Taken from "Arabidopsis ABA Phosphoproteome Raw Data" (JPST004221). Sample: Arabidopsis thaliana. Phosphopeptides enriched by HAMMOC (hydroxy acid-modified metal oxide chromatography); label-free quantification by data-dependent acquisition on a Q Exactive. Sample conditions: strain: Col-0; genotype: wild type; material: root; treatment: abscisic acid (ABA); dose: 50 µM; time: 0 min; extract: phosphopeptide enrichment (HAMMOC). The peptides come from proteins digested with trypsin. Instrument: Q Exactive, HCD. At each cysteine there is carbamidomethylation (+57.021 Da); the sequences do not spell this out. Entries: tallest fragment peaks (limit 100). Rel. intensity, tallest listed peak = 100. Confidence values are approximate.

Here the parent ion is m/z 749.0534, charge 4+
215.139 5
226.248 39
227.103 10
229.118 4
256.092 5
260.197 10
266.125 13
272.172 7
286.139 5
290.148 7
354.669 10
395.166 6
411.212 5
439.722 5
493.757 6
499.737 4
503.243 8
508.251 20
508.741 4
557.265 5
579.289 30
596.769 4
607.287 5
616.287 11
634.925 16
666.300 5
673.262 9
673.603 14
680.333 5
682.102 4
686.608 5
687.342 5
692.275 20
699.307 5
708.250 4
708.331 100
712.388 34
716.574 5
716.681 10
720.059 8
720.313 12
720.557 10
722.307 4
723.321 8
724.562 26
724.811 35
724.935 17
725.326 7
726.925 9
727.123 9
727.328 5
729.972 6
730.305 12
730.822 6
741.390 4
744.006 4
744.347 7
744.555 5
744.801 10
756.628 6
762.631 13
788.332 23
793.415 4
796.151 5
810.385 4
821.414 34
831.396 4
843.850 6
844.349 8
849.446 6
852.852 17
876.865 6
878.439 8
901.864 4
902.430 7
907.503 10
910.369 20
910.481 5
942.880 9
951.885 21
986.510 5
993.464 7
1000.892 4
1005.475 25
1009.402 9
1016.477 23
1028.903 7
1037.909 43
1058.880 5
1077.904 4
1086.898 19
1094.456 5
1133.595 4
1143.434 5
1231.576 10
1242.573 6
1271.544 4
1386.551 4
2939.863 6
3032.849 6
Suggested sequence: HQEIAEIGDT[Phospho]DEDEDDDHHPPEELK, near certain, 99%
Modifications: phosphorylation on T10
Chemical formula: C120H178N33O55P
Error: -1.3 ppm
Backbone bonds with an ion: 17 of 24
Precursor neutral mass: 2992.184 Da
Residues the ladder does not order: H1-Q2, P20-E23, L24-K25
Fragment assignments: int PE 227.10, y2+ 260.20, b2+ 266.13, int IGD 286.14, b5++ 290.15, b6++ 354.67, b3+ 395.17, b7++ 411.21, b8++ 439.72, y8++ 493.76, b4+ 508.25, b5+ 579.29, y11++ 666.30, a6+ 680.33, b6+ 708.33, y6+ 712.39, y12-NH3++ 722.31, precursor-H3PO4++++ 724.56, precursor-H3PO4++++ isotope 724.81, y18+++ 724.94, y12++ 730.82, precursor-H2O++++ 744.56, precursor-NH3++++ 744.80, y19+++ 762.63, y13++ 788.33, b7+ 821.41, y14-H2O++ 843.85, y14-H2O++ isotope 844.35, y7+ 849.45, y14++ 852.85, b8+ 878.44, y15++ 910.37, y16-H3PO4++ 951.89, y8+ 986.51, b9+ 993.46, y17-H3PO4++ 1009.40, y18-H3PO4++ 1037.91, y18++ 1086.90, y19-H3PO4++ 1094.46, y19++ 1143.43